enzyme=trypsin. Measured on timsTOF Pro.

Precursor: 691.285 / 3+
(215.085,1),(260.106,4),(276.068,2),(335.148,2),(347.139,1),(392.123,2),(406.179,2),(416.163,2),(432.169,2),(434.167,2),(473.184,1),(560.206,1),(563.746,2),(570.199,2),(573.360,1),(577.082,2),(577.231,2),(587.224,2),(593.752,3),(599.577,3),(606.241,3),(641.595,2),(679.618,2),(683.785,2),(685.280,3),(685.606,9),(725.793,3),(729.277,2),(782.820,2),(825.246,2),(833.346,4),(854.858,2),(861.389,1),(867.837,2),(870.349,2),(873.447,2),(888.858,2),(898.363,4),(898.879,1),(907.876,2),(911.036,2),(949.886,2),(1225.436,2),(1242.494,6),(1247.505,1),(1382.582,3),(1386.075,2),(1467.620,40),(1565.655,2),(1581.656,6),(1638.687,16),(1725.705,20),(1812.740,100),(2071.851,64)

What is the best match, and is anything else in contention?
C(cam)VSSGNPQGC(cam)YRQQDC(cam)R
Certainty: 0.99

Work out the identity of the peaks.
[(260.106, "b2+"), (335.148, "y2+"), (347.139, "b3+"), (416.163, "b4-H2O+"), (432.169, "y3-H2O+"), (434.167, "b4+"), (473.184, "b5-H2O+"), (587.224, "b6-H2O+"), (683.785, "b12++"), (685.280, "prec-H2O+++"), (685.606, "prec-NH3+++"), (725.793, "y11-NH3++"), (782.820, "y12-NH3++"), (854.858, "y14-NH3++"), (870.349, "b9-NH3+"), (898.363, "y15-NH3++"), (1242.494, "y9+"), (1467.620, "y11+"), (1581.656, "y12+"), (1638.687, "y13+"), (1725.705, "y14+"), (1812.740, "y15+"), (2071.851, "prec+")]

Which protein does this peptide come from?
Putative keratin-associated protein (A0A8K1W198), residues 254 to 270.